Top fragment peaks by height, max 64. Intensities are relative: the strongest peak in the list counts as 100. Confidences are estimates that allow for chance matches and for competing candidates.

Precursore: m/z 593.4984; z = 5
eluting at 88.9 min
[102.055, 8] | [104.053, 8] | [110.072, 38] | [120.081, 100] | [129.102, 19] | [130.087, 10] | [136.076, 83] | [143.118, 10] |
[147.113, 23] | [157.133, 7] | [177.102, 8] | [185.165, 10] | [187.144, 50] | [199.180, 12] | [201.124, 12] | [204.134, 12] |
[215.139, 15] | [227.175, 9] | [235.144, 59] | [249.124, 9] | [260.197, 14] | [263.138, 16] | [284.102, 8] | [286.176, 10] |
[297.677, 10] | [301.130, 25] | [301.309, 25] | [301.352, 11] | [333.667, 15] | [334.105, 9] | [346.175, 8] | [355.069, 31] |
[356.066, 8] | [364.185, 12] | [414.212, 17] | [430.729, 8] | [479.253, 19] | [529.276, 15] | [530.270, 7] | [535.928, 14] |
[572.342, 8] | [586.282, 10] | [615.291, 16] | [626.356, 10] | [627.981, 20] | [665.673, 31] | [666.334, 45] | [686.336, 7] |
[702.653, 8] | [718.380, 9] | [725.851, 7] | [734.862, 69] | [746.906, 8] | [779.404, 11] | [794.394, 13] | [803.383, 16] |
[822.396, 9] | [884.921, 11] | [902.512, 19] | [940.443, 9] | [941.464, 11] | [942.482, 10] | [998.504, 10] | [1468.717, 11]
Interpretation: YVTLSSNGFLLYHPSINDYIHSTHGK
Confidence: 99%
Formula: C136H199N35O40; Calculated monoisotopic mass: 2962.4614 Da; Mass error: -1.9 ppm; Source protein: Arf-GAP with GTPase, ANK repeat and PH domain-containing protein 2 (Agap2, Q3UHD9); Measured neutral mass: 2962.456 Da
Fragment assignments:
imm H	110.072
imm F	120.081
y1-H2O	129.102
y1-NH3	130.087
imm Y	136.076
y1	147.113
internal TL-CO	187.144
internal LL-CO	199.180
internal VT	201.124
y2	204.134
internal TL	215.139
internal LL	227.175
a2	235.144
b2	263.138
internal YH	301.130
y6^2	333.667
b3-H2O	346.175
b3	364.185
internal LYH	414.212
y5	529.276
y14^3	535.928
y10^2	586.282
y16^3	627.981
y17^3	665.673
y6	666.334
y12^2	686.336
y13-H2O^2	725.851
y13^2	734.862
y7	779.404
y14-H2O^2	794.394
y14^2	803.383
b8	822.396
y15^2	884.921
y16^2	941.464
y8	942.482
y13	1468.717

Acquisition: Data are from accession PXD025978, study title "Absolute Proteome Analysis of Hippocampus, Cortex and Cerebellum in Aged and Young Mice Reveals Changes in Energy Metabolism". Material from Mus musculus was analysed. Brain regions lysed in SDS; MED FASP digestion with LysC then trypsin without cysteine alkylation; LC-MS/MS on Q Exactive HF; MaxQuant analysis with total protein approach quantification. Recorded for this sample: strain: C57BL/10J; extract: SDS lysate, MED FASP LysC and trypsin digest. Proteins were proteolysed with trypsin. Spectra were recorded on Q Exactive HF using HCD fragmentation.